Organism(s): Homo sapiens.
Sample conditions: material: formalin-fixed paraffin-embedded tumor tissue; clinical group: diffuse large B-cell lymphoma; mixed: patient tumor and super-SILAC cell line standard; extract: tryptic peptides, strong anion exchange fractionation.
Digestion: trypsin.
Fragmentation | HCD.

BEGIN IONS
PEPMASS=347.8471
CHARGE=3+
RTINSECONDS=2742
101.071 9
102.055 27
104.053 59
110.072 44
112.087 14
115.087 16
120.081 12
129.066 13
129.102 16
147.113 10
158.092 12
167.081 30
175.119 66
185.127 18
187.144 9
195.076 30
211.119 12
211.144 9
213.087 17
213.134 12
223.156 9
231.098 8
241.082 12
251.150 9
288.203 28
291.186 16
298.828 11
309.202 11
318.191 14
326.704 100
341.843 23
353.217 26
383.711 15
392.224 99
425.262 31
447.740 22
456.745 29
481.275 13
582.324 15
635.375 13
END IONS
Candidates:
1) EEMARHLR, 0.70
2) (ac)-SEMARHLR, 0.20
More than one peptide fits the precursor and some of the fragments.
Annotation (top candidate): y1 175.119, y2 288.203, y3 425.262, y3^2 213.134, y4^2 291.186, y5^2 326.704, y6^2 392.224, y7^2 456.745, y1-17 158.092, y5-17 635.375, y5-17^2 318.191, y6-17^2 383.711, y7-18^2 447.740, b2-18 241.082, a1 102.055, a2 231.098, precursor-18^3 341.843, int(HL-28) 223.156, int(HL) 251.150, M immonium 104.053, H immonium 110.072, R-17 immonium 112.087